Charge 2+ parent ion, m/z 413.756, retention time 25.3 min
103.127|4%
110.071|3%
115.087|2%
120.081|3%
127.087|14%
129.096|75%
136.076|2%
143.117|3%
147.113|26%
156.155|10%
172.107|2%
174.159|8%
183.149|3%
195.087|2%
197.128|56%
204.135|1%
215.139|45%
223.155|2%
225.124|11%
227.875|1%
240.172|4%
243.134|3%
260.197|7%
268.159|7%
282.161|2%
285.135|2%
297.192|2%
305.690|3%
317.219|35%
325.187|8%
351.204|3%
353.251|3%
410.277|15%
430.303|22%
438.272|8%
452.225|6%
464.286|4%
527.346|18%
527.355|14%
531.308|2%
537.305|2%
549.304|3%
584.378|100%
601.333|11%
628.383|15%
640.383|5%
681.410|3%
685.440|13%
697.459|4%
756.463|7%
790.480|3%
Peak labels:
147.113 y1 +K
260.197 y2 +I
317.219 y3 +G
430.303 y4 +L
527.355 y5 +P
584.378 y6 +G
697.459 y7 +I
243.134 b2 +EI
225.124 b2-H2O
549.304 b6-H2O
215.139 a2
325.187 int. GPLG
Leading candidate: EIGPLGIK 99%
PTMs: none; Chemical formula: C38H67N9O11; Calculated mass: 825.4960 Da; Share of listed intensity explained: 46%; Bond coverage: 7 of 7; Precursor neutral mass: 825.497 Da; Order taken from the database: none

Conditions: enzyme=trypsin.